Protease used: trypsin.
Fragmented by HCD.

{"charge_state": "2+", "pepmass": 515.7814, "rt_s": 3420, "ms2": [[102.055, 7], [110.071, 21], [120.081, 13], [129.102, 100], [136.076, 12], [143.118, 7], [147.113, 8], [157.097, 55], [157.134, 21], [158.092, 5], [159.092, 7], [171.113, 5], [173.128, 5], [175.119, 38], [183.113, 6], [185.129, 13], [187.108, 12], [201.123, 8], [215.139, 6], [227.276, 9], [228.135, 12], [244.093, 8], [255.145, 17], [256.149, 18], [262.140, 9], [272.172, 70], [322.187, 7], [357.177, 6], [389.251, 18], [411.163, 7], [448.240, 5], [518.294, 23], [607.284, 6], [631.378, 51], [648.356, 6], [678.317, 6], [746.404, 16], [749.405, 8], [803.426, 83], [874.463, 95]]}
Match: (carb)-LAGDLETLR
Match confidence: 0.85
Modifications: carbamylation on the N-terminus
Share of listed intensity explained: 63%
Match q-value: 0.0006
Measured neutral mass: 1029.548 Da
Identified fragments:
mz,ion
102.055,imm E
129.102,a1
157.097,b1
158.092,y1-NH3
175.119,y1
215.139,int TL
228.135,b2
244.093,int AGD
357.177,int AGDL
389.251,y3
518.294,y4
631.378,y5
746.404,y6
803.426,y7
874.463,y8